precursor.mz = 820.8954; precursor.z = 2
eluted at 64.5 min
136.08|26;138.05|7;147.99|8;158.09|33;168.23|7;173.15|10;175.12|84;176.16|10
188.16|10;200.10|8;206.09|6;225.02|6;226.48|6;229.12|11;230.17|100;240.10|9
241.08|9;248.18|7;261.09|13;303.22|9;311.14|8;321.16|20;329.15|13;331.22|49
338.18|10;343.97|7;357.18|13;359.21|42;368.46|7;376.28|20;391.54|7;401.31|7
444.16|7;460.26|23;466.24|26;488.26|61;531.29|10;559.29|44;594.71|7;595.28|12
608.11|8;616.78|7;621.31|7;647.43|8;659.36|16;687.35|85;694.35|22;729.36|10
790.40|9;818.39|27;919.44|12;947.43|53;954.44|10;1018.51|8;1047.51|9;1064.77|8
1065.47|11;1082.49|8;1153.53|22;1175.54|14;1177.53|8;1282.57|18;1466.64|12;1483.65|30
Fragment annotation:
ion	m/z
cleaved tag	230.17
b4	687.35
y1	175.12
b2	488.26
b6	947.43
a1	331.22
b3	559.29
b1	359.21
y1-NH3	158.09
b5	818.39
imm(Y)	136.08
y3	466.24
a2	460.26
y9	1153.53
y5	694.35
y2-NH3	321.16
y10	1282.57
a4	659.36
b8	1175.54
internal-EAQ	329.15
internal-ME	261.09
internal-VEQ	357.18
y4	595.28
a6	919.44
y8-NH3	1065.47
internal-EV	229.12
a3	531.29
y2	338.18
y7	954.44
a5	790.40
y8	1082.49
internal-EAQ-H2O	311.14
internal-AQ	200.10
Putative peptide: (+229.16)-EEAQMEVEQYR (firm, 99%)
PTMs: a TMT 6/10/11-plex tag on the N-terminus | Formula: C66[13C]4H110N17[15N]O25S | Mass error: +2.9 ppm | Explained intensity: 76% | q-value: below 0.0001 | Protein: V-type proton ATPase subunit G 2 (Atp6v1g2, Q9WTT4) | Location: 38-48 | Species: Mus musculus | Measured neutral mass: 1639.776 Da | Order not shown by the fragments: none

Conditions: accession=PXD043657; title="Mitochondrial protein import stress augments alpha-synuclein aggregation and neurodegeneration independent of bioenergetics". Sample organism: Mus musculus. Sample details: material: spinal cord, Triton X-100 insoluble fraction; extract: 0.5% Triton X-100 insoluble fraction. Proteins were digested with trypsin. Instrument of acquisition: Orbitrap Fusion Lumos.